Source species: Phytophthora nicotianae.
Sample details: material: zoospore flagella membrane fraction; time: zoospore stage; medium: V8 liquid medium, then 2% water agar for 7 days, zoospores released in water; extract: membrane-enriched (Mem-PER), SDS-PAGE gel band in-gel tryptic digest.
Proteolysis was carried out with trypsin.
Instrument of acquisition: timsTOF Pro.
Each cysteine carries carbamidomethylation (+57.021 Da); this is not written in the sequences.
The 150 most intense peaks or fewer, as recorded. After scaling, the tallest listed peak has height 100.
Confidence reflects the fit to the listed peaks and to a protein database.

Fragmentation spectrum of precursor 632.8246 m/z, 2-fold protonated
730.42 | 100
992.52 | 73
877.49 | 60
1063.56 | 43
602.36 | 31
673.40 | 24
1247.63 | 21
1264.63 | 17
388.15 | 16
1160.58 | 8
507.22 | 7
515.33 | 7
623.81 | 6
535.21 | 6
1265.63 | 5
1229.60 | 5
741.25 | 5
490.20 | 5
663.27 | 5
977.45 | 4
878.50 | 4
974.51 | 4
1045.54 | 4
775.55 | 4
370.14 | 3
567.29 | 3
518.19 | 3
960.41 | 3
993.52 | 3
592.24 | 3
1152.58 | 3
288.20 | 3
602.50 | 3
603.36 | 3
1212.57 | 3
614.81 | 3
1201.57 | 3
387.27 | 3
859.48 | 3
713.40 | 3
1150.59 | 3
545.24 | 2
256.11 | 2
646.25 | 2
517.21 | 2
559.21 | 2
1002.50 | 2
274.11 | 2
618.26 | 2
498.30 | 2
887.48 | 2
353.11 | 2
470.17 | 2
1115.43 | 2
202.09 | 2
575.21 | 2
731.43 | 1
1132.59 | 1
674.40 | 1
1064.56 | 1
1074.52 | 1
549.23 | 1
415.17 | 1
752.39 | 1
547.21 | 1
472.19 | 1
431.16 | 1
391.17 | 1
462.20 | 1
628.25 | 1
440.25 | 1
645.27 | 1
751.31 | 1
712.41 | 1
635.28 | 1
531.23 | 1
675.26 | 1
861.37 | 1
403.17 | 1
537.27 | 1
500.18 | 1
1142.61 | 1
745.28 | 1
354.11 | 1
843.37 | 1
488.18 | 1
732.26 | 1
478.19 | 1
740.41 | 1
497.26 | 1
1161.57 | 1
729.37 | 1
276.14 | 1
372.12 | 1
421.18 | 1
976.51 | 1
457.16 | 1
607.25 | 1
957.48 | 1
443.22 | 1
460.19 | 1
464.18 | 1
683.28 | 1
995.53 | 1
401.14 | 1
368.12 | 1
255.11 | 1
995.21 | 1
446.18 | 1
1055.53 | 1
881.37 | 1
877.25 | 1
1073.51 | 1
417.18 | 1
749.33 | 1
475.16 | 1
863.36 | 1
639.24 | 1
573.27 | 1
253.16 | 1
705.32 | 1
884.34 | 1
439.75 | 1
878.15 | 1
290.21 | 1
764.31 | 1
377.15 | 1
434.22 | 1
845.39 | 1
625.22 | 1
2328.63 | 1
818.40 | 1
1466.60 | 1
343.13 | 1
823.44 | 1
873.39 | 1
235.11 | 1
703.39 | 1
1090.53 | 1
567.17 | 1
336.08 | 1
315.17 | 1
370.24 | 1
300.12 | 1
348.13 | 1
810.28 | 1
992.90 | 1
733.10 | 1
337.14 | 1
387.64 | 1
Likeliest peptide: NSADFGASQVLR (99%)
Molecular formula: C53H85N17O19
Precursor mass error: +11.0 ppm
Matched intensity: 76%
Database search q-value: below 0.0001
Observed mass: 1263.635 Da
Order not fixed by the main ion series: none
Marked peaks:
* 288.20 = y2
* 387.27 = y3
* 515.33 = y4
* 602.36 = y5
* 673.40 = y6
* 730.42 = y7
* 877.49 = y8
* 992.52 = y9
* 1063.56 = y10
* 1150.59 = y11
* 388.15 = b4
* 535.21 = b5
* 592.24 = b6
* 663.27 = b7
* 1090.53 = b11
* 370.24 = y3-17
* 498.30 = y4-17
* 712.41 = y7-18
* 713.40 = y7-17
* 859.48 = y8-18
* 974.51 = y9-18
* 1045.54 = y10-18
* 567.29 = y11-17^2
* 255.11 = b3-18
* 370.14 = b4-18
* 517.21 = b5-18
* 518.19 = b5-17
* 575.21 = b6-17
* 646.25 = b7-17
* 960.41 = b10-17
* 507.22 = a5
* 635.28 = a7
* 623.81 = precursor-18^2
* 1264.63 = precursor
* 315.17 = int(SQV)
* 603.36 = y5 13C
* 674.40 = y6 13C
* 731.43 = y7 13C
* 878.50 = y8 13C
* 993.52 = y9 13C
* 1064.56 = y10 13C
* 1265.63 = precursor 13C